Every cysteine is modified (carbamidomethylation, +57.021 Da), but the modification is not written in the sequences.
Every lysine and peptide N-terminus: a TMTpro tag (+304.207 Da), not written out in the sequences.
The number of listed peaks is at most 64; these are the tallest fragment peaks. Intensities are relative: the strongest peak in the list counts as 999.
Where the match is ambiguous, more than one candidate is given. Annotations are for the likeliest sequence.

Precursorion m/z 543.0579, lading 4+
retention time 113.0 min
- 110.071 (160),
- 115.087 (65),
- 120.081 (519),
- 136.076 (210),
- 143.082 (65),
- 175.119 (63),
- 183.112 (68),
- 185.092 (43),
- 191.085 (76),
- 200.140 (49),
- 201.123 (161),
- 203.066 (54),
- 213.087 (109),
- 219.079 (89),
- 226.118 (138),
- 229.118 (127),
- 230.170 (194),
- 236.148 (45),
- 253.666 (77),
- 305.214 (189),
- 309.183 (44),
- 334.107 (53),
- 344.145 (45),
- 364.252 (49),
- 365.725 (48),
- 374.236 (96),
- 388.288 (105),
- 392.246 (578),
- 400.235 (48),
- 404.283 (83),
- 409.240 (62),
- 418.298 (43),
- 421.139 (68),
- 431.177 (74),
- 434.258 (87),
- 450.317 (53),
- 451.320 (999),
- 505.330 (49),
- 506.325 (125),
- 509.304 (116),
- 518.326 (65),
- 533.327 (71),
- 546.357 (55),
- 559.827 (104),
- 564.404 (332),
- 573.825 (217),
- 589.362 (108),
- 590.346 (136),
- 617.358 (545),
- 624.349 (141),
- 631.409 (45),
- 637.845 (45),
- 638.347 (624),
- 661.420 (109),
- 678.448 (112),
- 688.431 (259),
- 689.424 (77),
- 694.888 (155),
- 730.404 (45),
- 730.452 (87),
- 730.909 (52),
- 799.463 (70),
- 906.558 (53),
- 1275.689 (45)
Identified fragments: 451.32 (y1+), 564.40 (y2+), 678.45 (y3+), 906.56 (y5+), 392.25 (b1+), 617.36 (b3+), 661.42 (y3-NH3+), 799.46 (b5-H2O+), 364.25 (a1+), 589.36 (a3+), 334.11 (internal MSD), 344.15 (internal DID), 421.14 (internal SMSD), 431.18 (internal SDID), 305.21 (whole tag)
Top candidate: SPQISMSDIDLNLK
Confidence in the match: confident
Mods: only the fixed ones
Elemental formula: C82[13C]14H163N19[15N]4O30S
Calculated mass: 2168.2008 Da
Bond coverage: 6 of 13
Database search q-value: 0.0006
Organism: Homo sapiens
Order taken from the database: P2-Q3, I4-I9, D10-L11

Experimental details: This one is from Homo sapiens. The enzyme used for digestion was trypsin. Mass spectrometer Orbitrap Exploris 480, fragmentation HCD.